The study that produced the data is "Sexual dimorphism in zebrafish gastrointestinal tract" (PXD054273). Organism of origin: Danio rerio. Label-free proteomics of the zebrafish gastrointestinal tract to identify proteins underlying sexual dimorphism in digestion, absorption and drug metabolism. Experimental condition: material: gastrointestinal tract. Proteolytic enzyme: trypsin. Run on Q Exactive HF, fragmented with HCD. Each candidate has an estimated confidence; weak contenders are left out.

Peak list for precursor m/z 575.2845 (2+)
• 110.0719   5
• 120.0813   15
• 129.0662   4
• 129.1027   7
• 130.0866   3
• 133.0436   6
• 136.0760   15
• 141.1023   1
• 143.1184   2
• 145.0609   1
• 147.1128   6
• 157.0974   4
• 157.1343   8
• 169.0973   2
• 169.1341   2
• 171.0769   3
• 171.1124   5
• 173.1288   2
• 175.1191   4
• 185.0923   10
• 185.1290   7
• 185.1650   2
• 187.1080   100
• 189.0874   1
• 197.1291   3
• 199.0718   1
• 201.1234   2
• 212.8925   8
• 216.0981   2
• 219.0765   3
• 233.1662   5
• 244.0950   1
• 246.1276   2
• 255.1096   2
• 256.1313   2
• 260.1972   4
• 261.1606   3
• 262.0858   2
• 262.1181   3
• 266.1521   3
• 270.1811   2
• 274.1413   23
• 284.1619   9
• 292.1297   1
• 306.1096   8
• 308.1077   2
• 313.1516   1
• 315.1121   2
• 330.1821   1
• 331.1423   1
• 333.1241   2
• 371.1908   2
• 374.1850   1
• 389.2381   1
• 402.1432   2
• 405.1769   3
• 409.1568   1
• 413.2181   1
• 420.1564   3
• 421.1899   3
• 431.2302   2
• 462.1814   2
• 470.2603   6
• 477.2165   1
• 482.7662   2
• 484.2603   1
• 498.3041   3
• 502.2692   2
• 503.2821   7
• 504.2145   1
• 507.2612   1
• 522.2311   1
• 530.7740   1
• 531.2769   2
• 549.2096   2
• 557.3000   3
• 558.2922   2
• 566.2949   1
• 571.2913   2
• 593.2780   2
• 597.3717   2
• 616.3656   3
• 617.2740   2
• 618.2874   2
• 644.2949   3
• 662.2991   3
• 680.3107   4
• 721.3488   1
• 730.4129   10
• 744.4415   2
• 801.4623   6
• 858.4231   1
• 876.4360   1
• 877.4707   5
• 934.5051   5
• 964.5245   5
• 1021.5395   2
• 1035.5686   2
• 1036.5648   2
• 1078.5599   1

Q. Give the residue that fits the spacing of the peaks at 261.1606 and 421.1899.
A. The gap comes to 160.0293. The residue that fits is cysteine (C) with carbamidomethylation, residue mass 160.0306.

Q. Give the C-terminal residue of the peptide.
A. A, alanine.

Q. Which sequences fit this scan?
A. LFC[Carbamidomethyl]TASPVSPA
Confidence: 99%
Next best: none

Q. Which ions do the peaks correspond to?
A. imm F 120.0813, imm C(cam) 133.0436, y2-H2O 169.0973, y2 187.1080, a2 233.1662, y3-H2O 256.1313, b2 261.1606, int. SPV-H2O 266.1521, y3 274.1413, int. SPV 284.1619, int. C[Carbamidomethyl]TA-H2O 315.1121, int. C[Carbamidomethyl]TA 333.1241, int. SPVS 371.1908, int. FC[Carbamidomethyl]T 409.1568, int. C[Carbamidomethyl]TAS 420.1564, b3 421.1899, y5 470.2603, b4 522.2311, y6 557.3000, b5 593.2780, b6-H2O 662.2991, b6 680.3107, b8-H2O 858.4231, b8 876.4360

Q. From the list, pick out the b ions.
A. b2, b3, b4, b5, b6 and b8.